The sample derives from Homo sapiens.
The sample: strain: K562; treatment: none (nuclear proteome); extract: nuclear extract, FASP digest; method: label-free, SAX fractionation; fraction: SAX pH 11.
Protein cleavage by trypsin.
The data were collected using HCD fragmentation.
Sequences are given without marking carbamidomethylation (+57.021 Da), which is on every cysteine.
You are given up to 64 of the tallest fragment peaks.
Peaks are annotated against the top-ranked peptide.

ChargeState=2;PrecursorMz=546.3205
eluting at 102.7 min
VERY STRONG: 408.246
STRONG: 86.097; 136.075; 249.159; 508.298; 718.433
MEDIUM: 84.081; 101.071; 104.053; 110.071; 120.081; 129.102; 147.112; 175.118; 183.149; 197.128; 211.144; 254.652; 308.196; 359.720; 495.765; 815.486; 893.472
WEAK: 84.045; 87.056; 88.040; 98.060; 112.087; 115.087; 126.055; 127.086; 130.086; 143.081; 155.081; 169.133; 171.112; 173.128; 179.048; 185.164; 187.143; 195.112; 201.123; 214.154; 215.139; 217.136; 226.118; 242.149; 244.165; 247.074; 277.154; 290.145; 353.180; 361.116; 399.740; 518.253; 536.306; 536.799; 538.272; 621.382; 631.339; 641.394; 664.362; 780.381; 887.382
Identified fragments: 175.118 [y1]; 508.298 [y4]; 254.652 [y4(2+)]; 621.382 [y5]; 718.433 [y6]; 359.720 [y6(2+)]; 815.486 [y7]; 408.246 [y7(2+)]; 277.154 [b2]; 249.159 [a2]; 169.133 [PV-28 internal]; 183.149 [IP-28 internal]; 195.112 [PP internal]; 197.128 [PV internal]; 211.144 [IP internal]; 308.196 [IPP internal]; 86.097 [imm. L/I]; 110.071 [imm. H]; 112.087 [imm. R-17]; 136.075 [imm. Y]
Best candidate: YIPPIPVHR
How sure: 98%
Formula: C53H82N14O11
Calculated mass: 1090.6287 Da
Precursor mass error: -2.1 ppm
Intensity explained: 69%
Source protein: General transcription factor 3C polypeptide 1 (GTF3C1, Q12789)
Residues: 888-896
Taxon: Homo sapiens
Observed mass: 1090.626 Da